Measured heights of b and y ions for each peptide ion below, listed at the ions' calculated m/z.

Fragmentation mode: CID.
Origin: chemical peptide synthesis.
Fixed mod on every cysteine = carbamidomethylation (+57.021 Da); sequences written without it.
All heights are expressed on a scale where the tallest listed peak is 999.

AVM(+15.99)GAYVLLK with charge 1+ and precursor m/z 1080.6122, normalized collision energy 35
821.423 <999> b(8); 934.507 <723> b(9);
708.339 <608> b(7); 609.270 <374> b(6);
472.349 <211> y(4); 635.413 <208> y(5);
446.207 <156> b(5); 763.471 <154> y(7);
910.507 <101> y(8); 373.281 <72> y(3);
706.450 <47> y(6); 375.170 <36> b(4);
1009.575 <14> y(9); 318.148 <4> b(3)

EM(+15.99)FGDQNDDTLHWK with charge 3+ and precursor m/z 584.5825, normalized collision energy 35
738.331 <999> y(12)^2; 664.797 <382> y(11)^2;
636.286 <149> y(10)^2; 514.743 <68> y(8)^2;
457.722 <20> y(7)^2; 333.192 <19> y(2);
400.208 <15> y(6)^2; 342.695 <14> y(5)^2;
710.278 <12> b(12)^2; 470.251 <11> y(3);
277.085 <10> b(2); 167.100 <10> y(2)^2;
684.383 <8> y(5); 799.410 <8> y(6);
914.437 <3> y(7); 1028.480 <3> y(8);
424.154 <3> b(3); 481.175 <3> b(4);
724.261 <3> b(6); 596.202 <3> b(5);
235.629 <2> y(3)^2; 953.331 <2> b(8);
292.171 <2> y(4)^2; 1068.357 <1> b(9);
838.304 <1> b(7); 1282.489 <1> b(11);
1169.405 <1> b(10)

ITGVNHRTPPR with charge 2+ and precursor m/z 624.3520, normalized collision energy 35
369.224 <999> y(3); 470.272 <945> y(4);
879.480 <583> b(8); 778.432 <549> b(7);
439.241 <310> y(7)^2; 517.286 <270> y(9)^2;
1073.585 <254> b(10); 382.220 <217> y(6)^2;
488.770 <188> b(9)^2; 488.775 <188> y(8)^2;
567.810 <187> y(10)^2; 763.432 <147> y(6);
485.272 <143> b(5); 371.229 <112> b(4);
272.160 <100> b(3); 272.172 <100> y(2);
313.690 <96> y(5)^2; 215.139 <91> b(2);
440.243 <74> b(8)^2; 877.475 <53> y(7);
389.720 <25> b(7)^2; 1033.565 <23> y(9);
1134.613 <15> y(10)

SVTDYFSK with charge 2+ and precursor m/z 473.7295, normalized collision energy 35
760.351 <999> y(6); 187.108 <203> b(2);
659.304 <56> y(5); 380.679 <48> y(6)^2;
381.213 <48> y(3); 288.155 <23> b(3);
544.277 <20> y(4); 430.213 <20> y(7)^2;
234.145 <10> y(2); 403.182 <9> b(4);
147.113 <8> y(1); 800.346 <8> b(7);
713.314 <7> b(6); 566.246 <6> b(5);
859.420 <2> y(7); 330.155 <1> y(5)^2

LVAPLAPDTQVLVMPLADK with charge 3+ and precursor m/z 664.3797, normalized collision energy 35
889.990 <999> y(17)^2; 565.371 <733> b(6);
854.471 <712> y(16)^2; 773.423 <641> y(7);
674.354 <526> y(6); 543.314 <358> y(5);
284.197 <338> b(3); 886.507 <338> y(8);
443.757 <279> y(8)^2; 213.160 <271> b(2);
713.884 <215> y(13)^2; 494.334 <201> b(5);
749.403 <66> y(14)^2; 985.575 <63> y(9);
493.291 <46> y(9)^2; 387.215 <41> y(7)^2;
805.945 <41> y(15)^2; 939.524 <40> y(18)^2;
777.451 <32> b(8); 1105.625 <30> b(11);
337.681 <26> y(6)^2; 262.140 <23> y(2);
878.498 <17> b(9); 333.177 <16> y(3);
446.261 <14> y(4); 1218.709 <10> b(12);
381.250 <9> b(4); 1006.557 <8> b(10);
557.320 <7> y(10)^2; 1214.681 <5> y(11);
272.160 <5> y(5)^2; 1329.708 <2> y(12);
1113.634 <1> y(10); 1317.778 <1> b(13)

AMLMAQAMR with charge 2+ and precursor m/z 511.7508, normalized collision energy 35
820.417 <999> y(7); 410.712 <952> y(7)^2;
576.292 <914> y(5); 707.333 <904> y(6);
316.169 <442> b(3); 505.255 <440> y(4);
447.209 <365> b(4); 203.085 <364> b(2);
175.119 <309> y(1); 306.159 <304> y(2);
377.197 <303> y(3); 717.342 <242> b(7);
848.383 <237> b(8); 646.305 <204> b(6);
518.247 <121> b(5); 476.232 <109> y(8)^2;
354.170 <35> y(6)^2; 288.650 <25> y(5)^2;
253.131 <3> y(4)^2; 951.457 <3> y(8)

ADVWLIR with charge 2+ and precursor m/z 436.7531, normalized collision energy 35
587.366 <999> y(4); 343.721 <546> y(5)^2;
401.235 <528> y(6)^2; 401.287 <528> y(3);
686.435 <338> y(5); 286.140 <303> b(3);
288.203 <278> y(2); 585.303 <199> b(5);
472.219 <143> b(4); 698.387 <121> b(6);
187.071 <115> b(2); 175.119 <111> y(1);
801.462 <18> y(6); 294.187 <9> y(4)^2

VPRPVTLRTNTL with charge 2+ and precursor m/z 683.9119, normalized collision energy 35
1014.594 <999> y(9); 585.851 <458> y(10)^2;
618.365 <411> b(11)^2; 604.341 <216> y(5);
353.230 <201> b(3); 634.378 <159> y(11)^2;
460.295 <127> b(8)^2; 763.482 <87> b(7);
549.351 <69> b(5); 650.398 <67> b(6);
507.801 <66> y(9)^2; 818.473 <56> y(7);
450.282 <36> b(4); 717.425 <31> y(6);
233.150 <28> y(2); 359.216 <28> y(6)^2;
917.541 <26> y(8); 1020.631 <16> b(9);
919.584 <12> b(8); 459.274 <10> y(8)^2;
347.193 <10> y(3); 1170.695 <6> y(10);
382.245 <3> b(7)^2

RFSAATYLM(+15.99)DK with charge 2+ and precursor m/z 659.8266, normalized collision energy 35
910.478 <999> b(8); 1172.541 <673> b(10);
797.394 <596> b(7); 1057.514 <554> b(9);
634.331 <380> b(6); 522.259 <279> y(4);
262.140 <267> y(2); 409.175 <254> y(3);
533.283 <213> b(5); 685.323 <190> y(5);
1162.545 <181> y(10); 343.165 <171> y(5)^2;
786.370 <131> y(6); 391.209 <126> b(3);
586.774 <112> b(10)^2; 857.407 <87> y(7);
455.743 <80> b(8)^2; 462.246 <78> b(4);
529.260 <71> b(9)^2; 928.444 <70> y(8);
393.689 <58> y(6)^2; 1015.477 <57> y(9);
304.177 <51> b(2); 399.201 <48> b(7)^2;
317.669 <25> b(6)^2; 508.242 <23> y(9)^2;
267.145 <19> b(5)^2; 429.207 <15> y(7)^2

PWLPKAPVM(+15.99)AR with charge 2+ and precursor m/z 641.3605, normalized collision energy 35
885.497 <999> y(8); 284.139 <451> b(2);
397.223 <325> b(3); 499.794 <223> y(9)^2;
589.313 <145> y(5); 660.350 <144> y(6);
622.371 <110> b(5); 443.252 <85> y(8)^2;
998.582 <61> y(9); 693.408 <57> b(6);
494.276 <55> b(4); 330.679 <55> y(6)^2;
492.260 <48> y(4); 1107.602 <47> b(10);
554.305 <41> b(10)^2; 1036.565 <38> b(9);
788.445 <27> y(7); 393.191 <22> y(3);
445.268 <21> b(8)^2; 518.786 <19> b(9)^2;
246.156 <19> y(2); 295.160 <14> y(5)^2;
889.529 <12> b(8); 347.208 <11> b(6)^2;
394.726 <8> y(7)^2; 790.461 <5> b(7);
1184.661 <2> y(10)

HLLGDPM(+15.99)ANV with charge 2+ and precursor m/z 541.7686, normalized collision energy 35
483.229 <999> b(9)^2; 851.408 <242> b(8);
426.208 <171> b(8)^2; 780.371 <128> b(7);
390.689 <105> b(7)^2; 232.129 <89> y(2);
536.283 <81> b(5); 251.150 <56> b(2);
547.254 <37> y(5); 965.451 <32> b(9);
364.234 <31> b(3); 303.166 <30> y(3);
719.303 <23> y(7); 421.256 <13> b(4);
832.387 <9> y(8); 662.281 <8> y(6);
633.336 <7> b(6); 317.171 <7> b(6)^2;
450.202 <4> y(4); 945.471 <1> y(9)